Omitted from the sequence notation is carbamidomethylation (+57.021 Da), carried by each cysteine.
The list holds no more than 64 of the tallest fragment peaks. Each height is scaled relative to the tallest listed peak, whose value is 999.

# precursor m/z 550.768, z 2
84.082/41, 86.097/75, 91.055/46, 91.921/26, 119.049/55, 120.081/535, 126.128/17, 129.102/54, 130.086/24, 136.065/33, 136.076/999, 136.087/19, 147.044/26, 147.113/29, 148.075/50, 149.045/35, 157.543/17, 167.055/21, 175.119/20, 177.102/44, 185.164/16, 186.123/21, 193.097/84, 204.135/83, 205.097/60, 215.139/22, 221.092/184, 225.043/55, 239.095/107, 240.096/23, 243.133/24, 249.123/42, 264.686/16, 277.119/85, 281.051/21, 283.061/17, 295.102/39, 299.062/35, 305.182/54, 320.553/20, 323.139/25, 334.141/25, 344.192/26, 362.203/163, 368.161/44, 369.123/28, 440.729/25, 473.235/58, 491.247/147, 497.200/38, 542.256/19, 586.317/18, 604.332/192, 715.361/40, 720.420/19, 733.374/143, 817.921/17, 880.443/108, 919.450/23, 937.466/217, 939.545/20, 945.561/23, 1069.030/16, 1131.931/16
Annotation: y1 +K at 147.113; y2 +G at 204.135; y3 +T at 305.182; y4 +G at 362.203; y5 +E at 491.247; y6 +I at 604.332; y7 +E at 733.374; y8 +F at 880.443; y8^2+ at 440.729; y9 +G at 937.466; b2 +YG at 221.092; b3 +F at 368.161; b4 +E at 497.200; y1-H2O at 129.102; y1-NH3 at 130.086; y2-H2O at 186.123; y4-H2O at 344.192; y5-H2O at 473.235; y6-H2O at 586.317; y7-H2O at 715.361; y9-H2O at 919.450; a2 at 193.097; p-NH3^2+ at 542.256; int. GF-CO at 177.102; int. GF at 205.097; int. EI-CO at 215.139; int. EI at 243.133; int. FE-CO at 249.123; int. FE at 277.119; int. GFE at 334.141; imm. K-NH3 at 84.082; imm. L/I at 86.097; imm. F at 120.081; imm. Y at 136.076
Peptide call: YGFEIEGTGK
Est. probability: 99%
Also possible: none in contention
Modifications: none; Theoretical neutral mass: 1099.5186 Da; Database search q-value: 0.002; Neutral mass: 1099.521 Da

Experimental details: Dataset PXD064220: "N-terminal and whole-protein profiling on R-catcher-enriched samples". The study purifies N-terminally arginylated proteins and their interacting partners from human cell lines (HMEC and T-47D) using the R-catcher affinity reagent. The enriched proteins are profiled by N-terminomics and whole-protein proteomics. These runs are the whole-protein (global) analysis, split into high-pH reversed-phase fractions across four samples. The proteins were cleaved with trypsin. The mass spectrometer used was Q Exactive, with HCD as the fragmentation method.